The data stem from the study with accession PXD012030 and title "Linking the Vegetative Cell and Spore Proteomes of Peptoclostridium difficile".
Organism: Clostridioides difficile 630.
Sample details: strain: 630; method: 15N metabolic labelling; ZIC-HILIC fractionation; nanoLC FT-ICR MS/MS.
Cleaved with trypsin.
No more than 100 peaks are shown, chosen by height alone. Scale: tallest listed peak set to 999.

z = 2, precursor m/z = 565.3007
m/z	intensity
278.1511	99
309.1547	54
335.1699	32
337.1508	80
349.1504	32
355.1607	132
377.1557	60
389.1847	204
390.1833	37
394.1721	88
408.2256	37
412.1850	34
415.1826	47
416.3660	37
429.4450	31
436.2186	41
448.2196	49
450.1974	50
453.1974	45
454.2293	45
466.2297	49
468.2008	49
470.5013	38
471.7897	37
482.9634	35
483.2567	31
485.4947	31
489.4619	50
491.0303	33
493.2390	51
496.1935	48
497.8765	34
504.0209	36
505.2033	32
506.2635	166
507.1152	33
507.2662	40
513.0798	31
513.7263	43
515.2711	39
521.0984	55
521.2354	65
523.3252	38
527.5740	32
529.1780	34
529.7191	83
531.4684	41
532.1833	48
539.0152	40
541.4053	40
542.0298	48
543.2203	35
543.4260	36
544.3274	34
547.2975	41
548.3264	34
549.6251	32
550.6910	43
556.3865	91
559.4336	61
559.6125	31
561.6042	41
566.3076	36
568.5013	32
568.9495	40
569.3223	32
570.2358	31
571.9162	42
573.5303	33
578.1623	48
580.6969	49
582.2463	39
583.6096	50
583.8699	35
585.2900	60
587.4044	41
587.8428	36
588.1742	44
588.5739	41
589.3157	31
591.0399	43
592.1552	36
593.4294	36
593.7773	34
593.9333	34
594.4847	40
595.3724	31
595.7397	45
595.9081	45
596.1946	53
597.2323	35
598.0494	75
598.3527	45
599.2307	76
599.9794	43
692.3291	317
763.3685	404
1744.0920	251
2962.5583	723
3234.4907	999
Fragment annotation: y7+ at 763.3685, y6+ at 692.3291, y3-H2O+ at 389.1847, y4+ at 506.2635, y2+ at 278.1511, y5-H2O++ at 309.1547, y4+ 13C at 507.2662
Proposed sequence: LVGPAGEVEMK
Reliability: 90%
Molecular formula: C49H84N12O16S | Error: +1.7 ppm | Bonds covered: 4 of 10 | From protein: Phosphate propanoyltransferase (CD630_26830, Q183B8) | Protein positions: 101-111 | Taxon: Clostridioides difficile | Precursor neutral mass: 1128.587 Da | Stretches of unproven order: L1-P4, G6-E7, V8-E9, M10-K11